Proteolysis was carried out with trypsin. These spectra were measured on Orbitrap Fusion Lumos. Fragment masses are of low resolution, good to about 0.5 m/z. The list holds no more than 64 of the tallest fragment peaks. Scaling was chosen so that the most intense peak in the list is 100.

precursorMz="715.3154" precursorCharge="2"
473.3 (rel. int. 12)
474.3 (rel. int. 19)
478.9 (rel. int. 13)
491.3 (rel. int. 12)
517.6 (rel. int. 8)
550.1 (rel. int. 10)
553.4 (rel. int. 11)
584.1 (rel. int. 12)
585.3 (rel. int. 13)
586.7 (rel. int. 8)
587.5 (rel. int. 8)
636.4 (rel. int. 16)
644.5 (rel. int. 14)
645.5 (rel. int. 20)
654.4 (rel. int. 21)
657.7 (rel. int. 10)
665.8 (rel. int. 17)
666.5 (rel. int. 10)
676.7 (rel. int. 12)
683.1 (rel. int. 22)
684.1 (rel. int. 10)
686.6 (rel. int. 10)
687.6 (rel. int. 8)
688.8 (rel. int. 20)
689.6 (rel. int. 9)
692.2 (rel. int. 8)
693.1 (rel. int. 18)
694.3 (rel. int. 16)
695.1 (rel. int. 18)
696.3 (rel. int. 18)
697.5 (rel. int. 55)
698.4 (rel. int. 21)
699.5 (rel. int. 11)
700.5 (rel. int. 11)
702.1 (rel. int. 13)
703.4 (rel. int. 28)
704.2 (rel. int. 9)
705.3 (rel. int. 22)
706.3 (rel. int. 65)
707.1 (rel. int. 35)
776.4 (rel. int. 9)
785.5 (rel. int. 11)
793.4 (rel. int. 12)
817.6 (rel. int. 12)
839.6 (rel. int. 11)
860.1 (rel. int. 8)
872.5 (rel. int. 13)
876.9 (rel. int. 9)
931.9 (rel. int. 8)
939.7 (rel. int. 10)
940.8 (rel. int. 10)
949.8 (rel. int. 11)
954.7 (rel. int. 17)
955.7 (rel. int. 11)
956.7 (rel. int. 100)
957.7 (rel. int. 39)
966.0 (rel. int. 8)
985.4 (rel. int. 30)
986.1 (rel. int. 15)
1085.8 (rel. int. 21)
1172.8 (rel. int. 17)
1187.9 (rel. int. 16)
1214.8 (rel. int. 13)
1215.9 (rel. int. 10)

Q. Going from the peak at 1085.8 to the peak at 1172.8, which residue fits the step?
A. Peak-to-peak difference 87.0; matches serine (S), residue mass 87.0.

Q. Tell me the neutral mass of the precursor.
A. 1428.616 Da, i.e. (m/z − 1.00728) × 2.

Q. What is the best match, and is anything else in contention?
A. SAVSMDGQYGMQR
Confidence: 0.99

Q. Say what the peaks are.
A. {"491.3": "y4", "654.4": "y5", "706.3": "parent-H2O++", "776.4": "b8", "839.6": "y7", "939.7": "b9", "954.7": "y8", "955.7": "y8 M+1", "1085.8": "y9", "1172.8": "y10"}

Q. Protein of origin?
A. Nitroreductase domain-containing protein (SELMODRAFT_432012, D8TEP7), residues 363 to 375.

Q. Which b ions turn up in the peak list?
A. b8 and b9.

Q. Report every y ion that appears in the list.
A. y4, y5, y7, y8, y9 and y10.